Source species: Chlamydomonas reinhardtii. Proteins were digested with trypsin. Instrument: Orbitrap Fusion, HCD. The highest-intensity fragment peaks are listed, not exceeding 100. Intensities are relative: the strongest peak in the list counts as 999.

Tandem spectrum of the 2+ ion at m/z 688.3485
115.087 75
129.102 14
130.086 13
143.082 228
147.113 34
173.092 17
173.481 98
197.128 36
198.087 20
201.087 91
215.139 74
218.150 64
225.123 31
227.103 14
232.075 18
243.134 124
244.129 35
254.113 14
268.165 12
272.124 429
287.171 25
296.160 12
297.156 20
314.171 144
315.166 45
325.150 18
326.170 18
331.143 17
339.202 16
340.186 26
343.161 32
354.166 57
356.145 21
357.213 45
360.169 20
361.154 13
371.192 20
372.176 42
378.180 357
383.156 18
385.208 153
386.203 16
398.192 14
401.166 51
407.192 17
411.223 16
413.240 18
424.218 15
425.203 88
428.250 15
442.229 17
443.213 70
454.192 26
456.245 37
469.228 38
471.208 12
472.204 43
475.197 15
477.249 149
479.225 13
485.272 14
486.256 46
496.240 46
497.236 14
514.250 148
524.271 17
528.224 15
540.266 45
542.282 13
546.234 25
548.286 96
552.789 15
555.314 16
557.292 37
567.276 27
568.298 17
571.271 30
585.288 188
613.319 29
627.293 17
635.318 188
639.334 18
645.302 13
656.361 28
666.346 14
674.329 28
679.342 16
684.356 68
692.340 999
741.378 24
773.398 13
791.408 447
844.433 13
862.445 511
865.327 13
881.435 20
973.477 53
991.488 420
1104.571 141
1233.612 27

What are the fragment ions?
y1 +K (147.113), y2 +A (218.150), y3 +C(cam) (378.180), y4 +V (477.249), y5 +A (548.286), y6 +S (635.318), y7 +G (692.340), y8 +V (791.408), y9 +A (862.445), y10 +E (991.488), y11 +L (1104.571), y11(2+) (552.789), y12 +E (1233.612), b2 +AA (143.082), b3 +E (272.124), b4 +L (385.208), b5 +E (514.250), b6 +A (585.288), b7 +V (684.356), b8 +G (741.378), y1-18 (129.102), y1-17 (130.086), y3-18 (360.169), y3-17 (361.154), y7-18 (674.329), y8-18 (773.398), y9-18 (844.433), y10-18 (973.477), b3-18 (254.113), b6-18 (567.276), b7-18 (666.346), b10-18 (881.435), a2 (115.087), a3 (244.129), a4 (357.213), a5 (486.256), a6 (557.292), a7 (656.361), precursor-18(2+) (679.342), int(AE-28) (173.092), int(AE) (201.087), int(EL-28) (215.139), int(EL-18) (225.123), int(C(cam)A) (232.075), int(EL) (243.134), int(AEL-18) (296.160), int(AEL) (314.171), int(AVGS) (315.166), int(AVC(cam)) (331.143), int(ELE-18) (354.166), int(ELE) (372.176), int(LEAV) (413.240), int(AELE) (443.213)

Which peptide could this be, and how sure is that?
AAELEAVGSAVC(cam)AK
Certainty: 99%
Could also be: n/a